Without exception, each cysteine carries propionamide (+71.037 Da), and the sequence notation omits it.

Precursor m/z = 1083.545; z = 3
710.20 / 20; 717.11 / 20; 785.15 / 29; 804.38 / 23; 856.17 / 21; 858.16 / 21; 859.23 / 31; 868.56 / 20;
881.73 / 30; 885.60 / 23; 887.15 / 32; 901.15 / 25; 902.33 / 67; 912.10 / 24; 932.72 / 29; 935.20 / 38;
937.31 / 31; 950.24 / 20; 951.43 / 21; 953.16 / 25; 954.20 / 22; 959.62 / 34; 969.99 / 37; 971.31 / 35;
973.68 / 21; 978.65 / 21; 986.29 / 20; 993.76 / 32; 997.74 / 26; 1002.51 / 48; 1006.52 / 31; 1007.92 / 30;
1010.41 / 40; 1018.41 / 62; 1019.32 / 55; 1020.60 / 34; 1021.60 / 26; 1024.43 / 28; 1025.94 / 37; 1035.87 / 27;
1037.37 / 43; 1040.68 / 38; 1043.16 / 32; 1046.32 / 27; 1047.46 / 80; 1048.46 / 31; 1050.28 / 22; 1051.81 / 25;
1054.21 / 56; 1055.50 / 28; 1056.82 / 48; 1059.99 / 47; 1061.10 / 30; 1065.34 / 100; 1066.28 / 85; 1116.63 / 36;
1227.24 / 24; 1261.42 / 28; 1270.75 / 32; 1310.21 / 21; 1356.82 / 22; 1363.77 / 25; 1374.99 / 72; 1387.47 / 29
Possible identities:
- LLQIAGISPHGNALGASM[+15.9949]QQQVNQQM[+15.9949]PQEK (very likely)
Share of listed intensity explained: 14%
Protein match: ATP-dependent clpX-like chaperone, mitochondrial (Clpx, Q9JHS4)
Location: 241-270
Precursor neutral mass: 3247.613 Da
Peaks accounted for: 1018.41 y8; 868.56 y14^2+; 932.72 y16^2+; 1024.43 y18^2+; 1227.24 y22^2+; 1270.75 y23^2+; 1002.51 b20^2+; 1374.99 b26^2+

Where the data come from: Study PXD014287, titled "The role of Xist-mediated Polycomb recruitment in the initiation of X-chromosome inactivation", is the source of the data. Source organism: Mus musculus. Experimental condition: strain: male embryonic stem cells, Xist-TetOP; material: differentiating embryonic stem cells; treatment: doxycycline (Xist induction); dose: 1.5 µg/ml; time: day 3 of differentiation; medium: LIF withdrawal differentiation medium (DMEM, 10% FBS); extract: Xist ChIRP pull-down, SDS-PAGE separated. Protease: trypsin. Recorded on LTQ Orbitrap Velos. Fragment tolerance: 0.5 m/z.